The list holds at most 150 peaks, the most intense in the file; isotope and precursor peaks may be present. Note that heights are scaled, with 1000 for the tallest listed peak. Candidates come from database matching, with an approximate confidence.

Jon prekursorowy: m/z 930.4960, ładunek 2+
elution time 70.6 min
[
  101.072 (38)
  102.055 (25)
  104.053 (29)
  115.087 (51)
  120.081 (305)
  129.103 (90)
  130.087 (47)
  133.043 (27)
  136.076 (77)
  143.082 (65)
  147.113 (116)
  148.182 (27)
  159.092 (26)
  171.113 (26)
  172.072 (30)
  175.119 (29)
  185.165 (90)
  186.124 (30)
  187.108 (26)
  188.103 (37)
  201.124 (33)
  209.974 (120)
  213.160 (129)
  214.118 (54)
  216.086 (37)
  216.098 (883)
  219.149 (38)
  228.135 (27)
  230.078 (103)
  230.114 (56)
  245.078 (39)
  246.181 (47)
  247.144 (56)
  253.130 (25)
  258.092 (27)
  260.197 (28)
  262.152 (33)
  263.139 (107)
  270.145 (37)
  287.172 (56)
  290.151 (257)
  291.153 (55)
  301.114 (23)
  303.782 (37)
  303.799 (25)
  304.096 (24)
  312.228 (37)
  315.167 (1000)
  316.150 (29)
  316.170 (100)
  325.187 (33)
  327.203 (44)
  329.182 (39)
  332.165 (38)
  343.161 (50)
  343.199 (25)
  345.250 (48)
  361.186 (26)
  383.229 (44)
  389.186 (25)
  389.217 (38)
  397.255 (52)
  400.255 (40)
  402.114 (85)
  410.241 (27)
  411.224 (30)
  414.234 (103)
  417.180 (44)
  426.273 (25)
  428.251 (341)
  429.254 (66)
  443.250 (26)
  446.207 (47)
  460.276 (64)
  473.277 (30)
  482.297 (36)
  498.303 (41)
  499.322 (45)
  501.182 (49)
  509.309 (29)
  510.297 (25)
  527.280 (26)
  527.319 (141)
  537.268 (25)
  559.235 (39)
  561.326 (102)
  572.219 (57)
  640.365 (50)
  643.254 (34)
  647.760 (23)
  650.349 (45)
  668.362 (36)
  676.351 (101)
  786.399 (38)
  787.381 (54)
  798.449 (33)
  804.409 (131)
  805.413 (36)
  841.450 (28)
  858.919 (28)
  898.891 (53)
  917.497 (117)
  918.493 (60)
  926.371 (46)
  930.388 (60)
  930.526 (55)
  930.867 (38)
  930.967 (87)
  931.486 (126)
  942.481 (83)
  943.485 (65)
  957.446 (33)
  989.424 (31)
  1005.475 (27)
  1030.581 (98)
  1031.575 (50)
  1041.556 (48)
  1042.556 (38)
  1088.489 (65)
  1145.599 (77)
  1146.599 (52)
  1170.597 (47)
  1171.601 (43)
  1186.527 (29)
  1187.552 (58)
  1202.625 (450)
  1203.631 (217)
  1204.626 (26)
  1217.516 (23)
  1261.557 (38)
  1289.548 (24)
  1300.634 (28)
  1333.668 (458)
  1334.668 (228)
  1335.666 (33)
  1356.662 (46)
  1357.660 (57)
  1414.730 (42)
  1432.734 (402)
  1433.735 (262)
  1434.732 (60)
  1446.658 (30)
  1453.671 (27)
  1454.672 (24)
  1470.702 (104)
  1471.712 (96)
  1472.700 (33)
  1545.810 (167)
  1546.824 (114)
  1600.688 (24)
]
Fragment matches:
147.113 → y1 +K
246.181 → y2 +V
345.250 → y3 +V
460.276 → y4 +D
561.326 → y5 +T
676.351 → y6 +D
804.409 → y7 +Q
917.497 → y8 +I
1030.581 → y9 +L
1145.599 → y10 +D
1202.625 → y11 +G
1333.668 → y12 +M
1432.734 → y13 +V
1545.810 → y14 +I
216.098 → b2 +TN
315.167 → b3 +V
428.251 → b4 +I
527.319 → b5 +V
129.103 → y1-H2O
130.087 → y1-NH3
443.250 → y4-NH3
786.399 → y7-H2O
787.381 → y7-NH3
1414.730 → y13-H2O
410.241 → b4-H2O
411.224 → b4-NH3
509.309 → b5-H2O
510.297 → b5-NH3
188.103 → a2
287.172 → a3
400.255 → a4
499.322 → a5
185.165 → internal-VI-CO
186.124 → internal-NV-CO
213.160 → internal-VI
214.118 → internal-NV
304.096 → internal-MGD
312.228 → internal-VIV
316.150 → internal-TDV
327.203 → internal-NVI
417.180 → internal-MGDL
426.273 → internal-NVIV
101.072 → imm Q
104.053 → imm M
316.170 → b3+i
429.254 → b4+i
805.413 → y7+i
918.493 → y8+i
1146.599 → y10+i
1203.631 → y11+i
1204.626 → y11+2i
1334.668 → y12+i
1335.666 → y12+2i
1433.735 → y13+i
1434.732 → y13+2i
1546.824 → y14+i
Rank 1: TNVIVMGDLIQDTDVVK
Reliability: 0.99
Mods: none
Chemical formula: C80H138N20O28S
Mass error: +3.5 ppm
Explained intensity: 60%
Protein match: 5'-nucleotidase (LOC116302708, A0A6P8IMA7)
Neutral mass: 1858.977 Da
Residues the ladder does not order: T1-N2

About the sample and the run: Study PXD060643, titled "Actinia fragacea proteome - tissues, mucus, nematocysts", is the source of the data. Source organism: Actinia fragacea. Conditions of this sample: extract: SDT buffer protein extract, trypsin digest. Protein cleavage by trypsin. Acquired on Q Exactive HF with HCD.